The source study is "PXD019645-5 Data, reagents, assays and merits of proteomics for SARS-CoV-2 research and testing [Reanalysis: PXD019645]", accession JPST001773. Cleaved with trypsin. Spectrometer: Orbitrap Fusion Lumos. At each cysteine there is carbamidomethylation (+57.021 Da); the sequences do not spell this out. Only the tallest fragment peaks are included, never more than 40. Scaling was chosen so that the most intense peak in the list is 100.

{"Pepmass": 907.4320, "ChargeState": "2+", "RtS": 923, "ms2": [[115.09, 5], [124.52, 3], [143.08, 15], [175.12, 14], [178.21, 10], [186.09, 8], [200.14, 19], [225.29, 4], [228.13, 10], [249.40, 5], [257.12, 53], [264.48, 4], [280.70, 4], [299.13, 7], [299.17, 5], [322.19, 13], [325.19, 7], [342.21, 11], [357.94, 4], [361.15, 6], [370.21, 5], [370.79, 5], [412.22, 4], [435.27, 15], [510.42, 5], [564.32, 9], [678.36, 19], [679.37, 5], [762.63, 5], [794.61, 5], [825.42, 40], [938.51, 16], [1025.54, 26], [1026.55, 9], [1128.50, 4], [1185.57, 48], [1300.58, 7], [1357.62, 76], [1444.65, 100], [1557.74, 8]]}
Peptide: AANLSGDCSFLNEIFR
Certainty: high, 98%
PTMs: only the fixed ones
Molecular formula: C78H120N22O26S
Theoretical neutral mass: 1812.8465 Da
Mass error: +1.6 ppm
Share of listed intensity explained: 78%
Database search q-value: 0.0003
Order not shown by the fragments: F10-L11
Assigned peaks:
a2: 115.09
b2: 143.08
y1: 175.12
int AN: 186.09
int NL-28: 200.14
int NL: 228.13
b3: 257.12
int ANL: 299.17
y2: 322.19
a4: 342.21
b4: 370.21
y3: 435.27
y4: 564.32
y5: 678.36
y7: 938.51
y8: 1025.54
y9: 1185.57
y10: 1300.58
y11: 1357.62
y12: 1444.65
y13: 1557.74